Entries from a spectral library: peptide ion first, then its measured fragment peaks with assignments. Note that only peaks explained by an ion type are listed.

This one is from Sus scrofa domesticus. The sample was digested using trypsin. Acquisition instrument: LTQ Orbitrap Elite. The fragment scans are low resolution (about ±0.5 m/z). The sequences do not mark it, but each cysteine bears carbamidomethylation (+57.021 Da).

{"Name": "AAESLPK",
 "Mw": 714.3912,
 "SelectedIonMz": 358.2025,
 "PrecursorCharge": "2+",
 "mzs": [115.12, 142.96, 147.17, 244.15, 349.59, 444.26, 445.31, 454.31, 472.32, 569.34, 573.41, 574.42, 644.52, 645.59],
 "intensities": [5, 39, 4, 32, 77, 22, 6, 6, 3, 6, 100, 23, 14, 5],
 "ion": ["a2", "b2", "y1", "y2 or a3", "parent-18^2", "y4", "y4 iso1", "b5-18", "b5", "b6", "y5", "y5 iso1", "y6", "y6 iso1"]}
Match confidence: fairly confident